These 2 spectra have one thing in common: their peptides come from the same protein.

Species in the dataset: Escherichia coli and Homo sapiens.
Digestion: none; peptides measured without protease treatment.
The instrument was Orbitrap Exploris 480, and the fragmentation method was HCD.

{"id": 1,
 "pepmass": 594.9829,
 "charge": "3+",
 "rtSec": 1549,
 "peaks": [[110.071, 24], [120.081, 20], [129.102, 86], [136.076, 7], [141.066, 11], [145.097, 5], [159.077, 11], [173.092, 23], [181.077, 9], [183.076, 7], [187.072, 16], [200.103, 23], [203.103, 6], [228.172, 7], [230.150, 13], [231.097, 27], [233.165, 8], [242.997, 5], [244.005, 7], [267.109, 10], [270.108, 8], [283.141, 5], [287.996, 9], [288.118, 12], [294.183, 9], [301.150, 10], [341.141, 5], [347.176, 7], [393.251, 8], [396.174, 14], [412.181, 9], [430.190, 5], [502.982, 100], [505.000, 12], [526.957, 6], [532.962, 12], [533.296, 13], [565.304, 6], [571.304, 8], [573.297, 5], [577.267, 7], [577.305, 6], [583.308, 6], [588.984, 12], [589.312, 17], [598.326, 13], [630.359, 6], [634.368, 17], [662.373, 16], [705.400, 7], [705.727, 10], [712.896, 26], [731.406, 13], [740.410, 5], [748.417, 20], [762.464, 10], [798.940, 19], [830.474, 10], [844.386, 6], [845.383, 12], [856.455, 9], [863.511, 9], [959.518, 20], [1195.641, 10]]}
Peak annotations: 120.081 [imm(F)]; 159.077 [a2]; 187.072 [b2]; 270.108 [b3-H2O]; 288.118 [b3]; 532.962 [y15(3+)]; 533.296 [y15(3+) M+1]; 571.304 [y16(3+)]; 588.984 [precursor-H2O(3+)]; 589.312 [precursor-NH3(3+)]; 598.326 [y11(2+)]; 634.368 [y5]; 662.373 [y12(2+)]; 712.896 [y13(2+)]; 748.417 [y14(2+)]; 762.464 [y6]; 798.940 [y15(2+)]; 856.455 [y16(2+)]; 863.511 [y7]; 1195.641 [y11]
ID: ADTATKSGSTTKNRFVV
ID confidence: confident

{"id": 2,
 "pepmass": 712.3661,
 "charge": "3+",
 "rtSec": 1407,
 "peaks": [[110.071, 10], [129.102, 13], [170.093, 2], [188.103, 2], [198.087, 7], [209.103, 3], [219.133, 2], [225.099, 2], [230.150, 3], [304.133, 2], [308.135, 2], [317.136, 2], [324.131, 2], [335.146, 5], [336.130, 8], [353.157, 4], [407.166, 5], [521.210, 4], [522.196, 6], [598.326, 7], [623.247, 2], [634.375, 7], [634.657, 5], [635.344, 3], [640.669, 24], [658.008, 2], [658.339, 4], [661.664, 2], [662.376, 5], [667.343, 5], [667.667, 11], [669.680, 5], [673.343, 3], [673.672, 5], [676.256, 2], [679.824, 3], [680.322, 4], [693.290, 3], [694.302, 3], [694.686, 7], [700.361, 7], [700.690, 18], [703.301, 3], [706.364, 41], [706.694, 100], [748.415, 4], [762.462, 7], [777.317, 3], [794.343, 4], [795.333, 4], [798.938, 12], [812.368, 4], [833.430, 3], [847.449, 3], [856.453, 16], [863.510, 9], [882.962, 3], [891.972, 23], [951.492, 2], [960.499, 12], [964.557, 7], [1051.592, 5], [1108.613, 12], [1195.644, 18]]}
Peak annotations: 110.071 [imm(H)]; 188.103 [a2]; 198.087 [b2-H2O]; 209.103 [internal-HA]; 225.099 [internal-SH]; 230.150 [internal-TK]; 324.131 [internal-HAD]; 335.146 [b3-H2O]; 336.130 [b3-NH3]; 353.157 [b3]; 407.166 [b4-NH3]; 521.210 [b5-H2O]; 522.196 [b5-NH3]; 598.326 [y11(2+)]; 623.247 [b6-NH3]; 640.669 [y18(3+)]; 662.376 [y12(2+)]; 669.680 [y19(3+)]; 693.290 [b7-H2O]; 706.364 [precursor-H2O(3+)]; 706.694 [precursor-NH3(3+)]; 748.415 [y14(2+)]; 762.462 [y6]; 794.343 [b8-H2O]; 795.333 [b8-NH3]; 798.938 [y15(2+)]; 847.449 [y16-H2O(2+)]; 856.453 [y16(2+)]; 863.510 [y7]; 882.962 [y17-H2O(2+)]; 891.972 [y17(2+)]; 951.492 [y18-H2O(2+)]; 960.499 [y18(2+)]; 964.557 [y8]; 1051.592 [y9]; 1108.613 [y10]; 1195.644 [y11]
ID: QSHADTATKSGSTTKNRFVV
ID confidence: confident

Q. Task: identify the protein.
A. Eukaryotic translation initiation factor 4E (EIF4E, P06730, Homo sapiens).

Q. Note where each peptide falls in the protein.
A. QSHADTATKSGSTTKNRFVV (198-217), ADTATKSGSTTKNRFVV (201-217).

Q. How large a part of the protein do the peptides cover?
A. 20 of 217 residues (9%).